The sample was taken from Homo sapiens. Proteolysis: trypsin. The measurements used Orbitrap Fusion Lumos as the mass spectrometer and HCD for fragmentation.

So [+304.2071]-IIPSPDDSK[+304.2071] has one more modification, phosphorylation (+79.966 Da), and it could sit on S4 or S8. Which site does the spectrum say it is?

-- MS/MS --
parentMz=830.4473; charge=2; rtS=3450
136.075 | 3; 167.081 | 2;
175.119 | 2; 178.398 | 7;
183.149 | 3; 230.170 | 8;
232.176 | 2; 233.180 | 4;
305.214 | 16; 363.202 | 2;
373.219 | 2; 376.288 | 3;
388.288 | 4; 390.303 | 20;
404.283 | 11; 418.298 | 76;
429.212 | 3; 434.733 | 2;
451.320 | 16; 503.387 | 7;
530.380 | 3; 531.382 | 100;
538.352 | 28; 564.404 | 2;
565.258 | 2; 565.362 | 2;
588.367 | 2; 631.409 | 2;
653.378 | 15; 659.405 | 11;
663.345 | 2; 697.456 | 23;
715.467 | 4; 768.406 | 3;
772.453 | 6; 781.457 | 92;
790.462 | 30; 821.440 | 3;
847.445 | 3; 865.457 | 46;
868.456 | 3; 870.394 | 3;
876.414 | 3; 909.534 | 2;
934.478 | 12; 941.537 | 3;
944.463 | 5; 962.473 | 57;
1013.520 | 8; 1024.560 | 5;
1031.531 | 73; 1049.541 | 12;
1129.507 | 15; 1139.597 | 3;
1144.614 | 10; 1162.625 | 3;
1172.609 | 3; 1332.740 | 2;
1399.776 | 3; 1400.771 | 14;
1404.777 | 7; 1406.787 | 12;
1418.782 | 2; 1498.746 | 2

S4 bears the modification, and the peptide is [+304.2071]-IIPS[+79.9663]PDDSK[+304.2071]. Agreement with y2 at 538.352, y3 at 653.378 and y5 at 865.457 is found for S4 but not for S8.

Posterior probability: 0.99
Marked peaks:
  305.21 tag ion
  390.30 a1
  418.30 b1
  451.32 y1
  503.39 a2
  531.38 b2
  538.35 y2
  565.26 y7^2
  653.38 y3
  697.46 b4-H3PO4
  768.41 y4
  781.46 precursor-H3PO4^2
  821.44 precursor-H2O^2
  847.45 y5-H2O
  865.46 y5
  909.53 b6-H3PO4
  934.48 y6-H3PO4
  1024.56 b7-H3PO4
  1031.53 y7-H3PO4
  1129.51 y7
  1144.61 y8-H3PO4